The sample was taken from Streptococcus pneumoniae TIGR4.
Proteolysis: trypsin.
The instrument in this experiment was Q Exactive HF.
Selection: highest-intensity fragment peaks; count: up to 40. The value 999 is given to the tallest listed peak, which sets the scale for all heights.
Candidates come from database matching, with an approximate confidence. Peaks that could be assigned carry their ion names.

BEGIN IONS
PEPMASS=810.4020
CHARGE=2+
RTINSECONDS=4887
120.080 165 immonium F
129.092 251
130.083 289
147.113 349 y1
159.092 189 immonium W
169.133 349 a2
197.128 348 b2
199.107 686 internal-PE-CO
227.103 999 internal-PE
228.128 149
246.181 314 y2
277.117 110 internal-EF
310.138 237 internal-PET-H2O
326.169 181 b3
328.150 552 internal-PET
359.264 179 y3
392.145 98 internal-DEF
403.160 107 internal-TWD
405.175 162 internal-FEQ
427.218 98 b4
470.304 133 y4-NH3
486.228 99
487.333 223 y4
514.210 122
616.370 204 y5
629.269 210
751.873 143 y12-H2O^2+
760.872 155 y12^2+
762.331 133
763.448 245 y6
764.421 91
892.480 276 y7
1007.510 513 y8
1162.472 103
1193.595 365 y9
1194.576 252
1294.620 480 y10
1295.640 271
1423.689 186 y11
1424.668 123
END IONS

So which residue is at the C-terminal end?
That is lysine (K).

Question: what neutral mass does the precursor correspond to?
Mass (neutral) 1618.789 Da, computed as (m/z − 1.00728) × 2.

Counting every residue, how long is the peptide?
13 residues.

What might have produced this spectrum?
VPETWDEFEQLVK, confident

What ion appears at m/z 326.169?
Ion b3 is the peak at m/z 326.169: the first 3 residues (VPE), charge 1+.

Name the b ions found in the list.
b2, b3 and b4.